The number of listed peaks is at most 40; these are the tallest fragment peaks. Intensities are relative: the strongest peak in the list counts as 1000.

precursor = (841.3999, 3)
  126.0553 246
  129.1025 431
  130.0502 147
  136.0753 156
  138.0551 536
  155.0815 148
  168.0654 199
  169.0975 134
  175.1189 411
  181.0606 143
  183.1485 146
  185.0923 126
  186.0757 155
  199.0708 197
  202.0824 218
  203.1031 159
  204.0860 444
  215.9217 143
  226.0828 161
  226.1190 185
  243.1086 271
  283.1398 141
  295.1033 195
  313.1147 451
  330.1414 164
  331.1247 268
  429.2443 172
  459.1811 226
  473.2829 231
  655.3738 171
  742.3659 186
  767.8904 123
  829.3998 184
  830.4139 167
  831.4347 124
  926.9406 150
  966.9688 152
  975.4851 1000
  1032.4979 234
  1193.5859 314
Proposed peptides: {"[Acetyl]-SSNQNPGNFANRPHEEVENIAR": 0.90}
Modified residues: acetylation on the N-terminus
Formula: C104H160N36O38
Calculated mass: 2521.1694 Da
Mass error: +3.3 ppm
Bond coverage: 9 of 21
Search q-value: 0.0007
Observed mass: 2521.178 Da
Residues the ladder does not order: S2-N3, G7-F9, A10-R12, P13-E18, N19-A21
Labelled peaks:
130.0502 b1
155.0815 PG internal
175.1189 y1
199.0708 b2-H2O
202.0824 SN internal
243.1086 NQ internal
313.1147 b3-H2O
330.1414 SNQ internal
331.1247 b3
459.1811 b4
473.2829 y4
767.8904 y13²⁺
926.9406 y16²⁺
966.9688 y17-NH3²⁺
975.4851 y17²⁺
1032.4979 y18²⁺
1193.5859 y10

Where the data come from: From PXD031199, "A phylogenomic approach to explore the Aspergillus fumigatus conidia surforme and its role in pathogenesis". Sample details: material: conidial surface peptides (trypsin shaving); medium: potato dextrose agar. Proteolysis: trypsin. The data come from Q Exactive HF.